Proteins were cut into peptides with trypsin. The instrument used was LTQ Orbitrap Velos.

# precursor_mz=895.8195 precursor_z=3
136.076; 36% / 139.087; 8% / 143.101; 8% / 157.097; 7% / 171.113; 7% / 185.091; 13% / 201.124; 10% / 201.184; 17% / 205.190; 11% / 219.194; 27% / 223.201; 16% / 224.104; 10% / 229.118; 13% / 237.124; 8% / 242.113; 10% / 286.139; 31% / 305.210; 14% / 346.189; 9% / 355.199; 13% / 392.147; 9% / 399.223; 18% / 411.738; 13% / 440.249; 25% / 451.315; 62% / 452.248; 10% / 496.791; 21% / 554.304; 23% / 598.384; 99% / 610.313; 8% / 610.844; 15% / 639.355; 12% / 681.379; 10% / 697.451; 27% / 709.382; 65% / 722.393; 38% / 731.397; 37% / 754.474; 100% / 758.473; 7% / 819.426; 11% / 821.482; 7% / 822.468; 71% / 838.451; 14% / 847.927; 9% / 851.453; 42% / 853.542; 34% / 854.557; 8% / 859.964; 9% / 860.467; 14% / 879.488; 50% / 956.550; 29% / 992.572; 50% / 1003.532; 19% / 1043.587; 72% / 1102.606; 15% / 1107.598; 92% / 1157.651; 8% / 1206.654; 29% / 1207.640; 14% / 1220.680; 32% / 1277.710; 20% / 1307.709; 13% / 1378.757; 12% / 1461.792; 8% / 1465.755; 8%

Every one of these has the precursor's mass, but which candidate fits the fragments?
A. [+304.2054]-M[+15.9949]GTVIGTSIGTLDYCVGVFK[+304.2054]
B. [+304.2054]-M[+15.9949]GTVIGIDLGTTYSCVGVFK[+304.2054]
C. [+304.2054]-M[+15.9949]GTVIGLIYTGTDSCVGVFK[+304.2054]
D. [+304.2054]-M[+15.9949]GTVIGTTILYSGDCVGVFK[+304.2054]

B.

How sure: secure
Peaks accounted for: 451.315 [y1], 598.384 [y2], 697.451 [y3], 754.474 [y4], 853.542 [y5], 956.550 [y6], 1043.587 [y7], 1206.654 [y8], 1307.709 [y9], 1465.755 [y11], 452.248 [b1], 610.313 [b3], 709.382 [b4], 822.468 [b5], 879.488 [b6], 992.572 [b7], 1107.598 [b8], 1220.680 [b9], 1277.710 [b10], 1378.757 [b11], 758.473 [b5-CH4SO], 1461.792 [b12-H2O], 157.097 [int(VG)], 171.113 [int(IG)], 201.124 [int(TV)], 229.118 [int(ID)], 286.139 [int(GID)], 399.223 [int(IGID)], 136.076 [Imm-Y], 305.210 [tag ion]